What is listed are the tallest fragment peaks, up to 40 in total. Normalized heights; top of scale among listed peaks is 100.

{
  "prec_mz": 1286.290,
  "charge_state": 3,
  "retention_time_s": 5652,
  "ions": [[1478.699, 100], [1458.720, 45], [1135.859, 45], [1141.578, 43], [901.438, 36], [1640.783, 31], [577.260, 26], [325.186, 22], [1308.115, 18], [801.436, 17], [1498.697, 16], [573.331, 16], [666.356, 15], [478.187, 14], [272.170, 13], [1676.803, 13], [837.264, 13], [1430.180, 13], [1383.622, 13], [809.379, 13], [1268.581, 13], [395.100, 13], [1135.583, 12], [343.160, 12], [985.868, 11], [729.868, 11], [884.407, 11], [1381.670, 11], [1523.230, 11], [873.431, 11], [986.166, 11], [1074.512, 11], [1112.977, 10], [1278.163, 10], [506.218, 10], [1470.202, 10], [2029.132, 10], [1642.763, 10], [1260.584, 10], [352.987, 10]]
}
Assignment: AGVDYAPNLPPFPSPADVKETMTPGYPQDLDIIDGR (confidence 0.90)
Modified residues: none
Intensity explained: 65%
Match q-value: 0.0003
Organism: Homo sapiens
Fragment ions: 1478.699 (y27^2), 1458.720 (y13), 1141.578 (y10), 901.438 (b9), 1640.783 (y30^2), 577.260 (b6), 325.186 (int(PNL)), 1308.115 (y24^2), 801.436 (y7), 573.331 (y5), 666.356 (int(PNLPPF)), 1430.180 (y26^2), 1268.581 (b25-NH3^2), 343.160 (b4), 729.868 (y13^2), 884.407 (b9-NH3), 1381.670 (y25^2), 1074.512 (y19^2), 506.218 (b5), 1470.202 (y27-NH3^2), 1642.763 (b31^2)

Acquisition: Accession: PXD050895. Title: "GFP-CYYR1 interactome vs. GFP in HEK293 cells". Taxon: Homo sapiens. The peptides result from digestion with trypsin. The peptide ions were fragmented by HCD; the mass spectrometer was Q Exactive HF-X.